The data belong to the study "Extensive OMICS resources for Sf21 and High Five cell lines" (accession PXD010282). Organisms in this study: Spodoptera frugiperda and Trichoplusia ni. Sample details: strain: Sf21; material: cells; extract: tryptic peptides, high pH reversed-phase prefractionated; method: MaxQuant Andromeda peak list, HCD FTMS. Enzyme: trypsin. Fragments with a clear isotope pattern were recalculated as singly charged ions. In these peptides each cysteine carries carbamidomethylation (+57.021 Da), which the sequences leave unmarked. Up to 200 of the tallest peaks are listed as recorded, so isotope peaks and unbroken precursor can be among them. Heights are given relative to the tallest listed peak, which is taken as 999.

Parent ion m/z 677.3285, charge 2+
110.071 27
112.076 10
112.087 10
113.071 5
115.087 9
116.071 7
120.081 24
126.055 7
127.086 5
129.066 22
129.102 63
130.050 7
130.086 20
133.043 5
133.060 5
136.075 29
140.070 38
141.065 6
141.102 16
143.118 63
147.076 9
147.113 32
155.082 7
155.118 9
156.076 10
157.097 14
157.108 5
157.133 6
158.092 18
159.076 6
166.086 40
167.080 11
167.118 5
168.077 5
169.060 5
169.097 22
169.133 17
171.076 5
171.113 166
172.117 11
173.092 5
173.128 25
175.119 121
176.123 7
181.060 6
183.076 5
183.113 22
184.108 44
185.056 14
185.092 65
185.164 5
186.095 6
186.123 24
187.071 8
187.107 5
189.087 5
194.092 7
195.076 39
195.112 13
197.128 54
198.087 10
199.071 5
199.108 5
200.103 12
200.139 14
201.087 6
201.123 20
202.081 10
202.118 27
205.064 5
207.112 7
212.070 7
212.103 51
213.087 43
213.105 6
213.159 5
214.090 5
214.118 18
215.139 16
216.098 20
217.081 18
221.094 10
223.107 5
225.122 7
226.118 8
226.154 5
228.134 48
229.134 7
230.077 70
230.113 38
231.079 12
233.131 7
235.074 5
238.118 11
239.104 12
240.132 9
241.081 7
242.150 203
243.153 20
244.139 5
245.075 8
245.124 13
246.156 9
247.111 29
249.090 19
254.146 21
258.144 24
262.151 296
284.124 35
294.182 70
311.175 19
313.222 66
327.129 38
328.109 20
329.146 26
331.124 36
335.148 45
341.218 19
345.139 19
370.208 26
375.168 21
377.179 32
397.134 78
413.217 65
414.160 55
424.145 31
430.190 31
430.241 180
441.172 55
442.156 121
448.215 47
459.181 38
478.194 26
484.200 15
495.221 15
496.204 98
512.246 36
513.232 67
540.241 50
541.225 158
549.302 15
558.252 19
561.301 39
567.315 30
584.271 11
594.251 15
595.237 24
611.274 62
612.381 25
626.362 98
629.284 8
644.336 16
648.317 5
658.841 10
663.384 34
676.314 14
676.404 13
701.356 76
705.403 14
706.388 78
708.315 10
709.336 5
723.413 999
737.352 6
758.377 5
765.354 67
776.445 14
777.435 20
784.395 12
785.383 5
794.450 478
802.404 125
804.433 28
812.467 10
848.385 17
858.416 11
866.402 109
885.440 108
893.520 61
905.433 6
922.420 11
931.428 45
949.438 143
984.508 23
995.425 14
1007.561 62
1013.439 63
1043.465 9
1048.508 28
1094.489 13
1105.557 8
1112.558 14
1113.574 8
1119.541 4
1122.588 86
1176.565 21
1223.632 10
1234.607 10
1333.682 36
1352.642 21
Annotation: 175.119 [y1] | 262.151 [y2] | 377.179 [y3] | 448.215 [y4] | 561.301 [y5] | 765.354 [y7] | 866.402 [y8] | 1013.439 [y9] | 171.113 [b2] | 242.150 [b3] | 341.218 [b4] | 157.108 [y1-H2O] | 158.092 [y1-NH3] | 244.139 [y2-H2O] | 245.124 [y2-NH3] | 644.336 [y6-CH4SO] | 701.356 [y7-CH4SO] | 802.404 [y8-CH4SO] | 848.385 [y8-H2O] | 949.438 [y9-CH4SO] | 995.425 [y9-H2O] | 1048.508 [y10-CH4SO] | 1094.489 [y10-H2O] | 1119.541 [y11-CH4SO] | 1176.565 [y12-CH4SO] | 143.118 [a2] | 313.222 [a4] | 112.087 [immonium R-NH3] | 172.117 [b2 isotope] | 176.123 [y1 isotope] | 243.153 [b3 isotope]
Candidates, best first:
- IGAVM[+15.9949]TGM[+15.9949]IADSR: 0.99
Monoisotopic mass: 1352.6428 Da | Precursor mass error: -0.3 ppm | Explained intensity: 25% | Bond coverage: 10 of 12 | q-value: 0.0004 | Precursor neutral mass: 1352.642 Da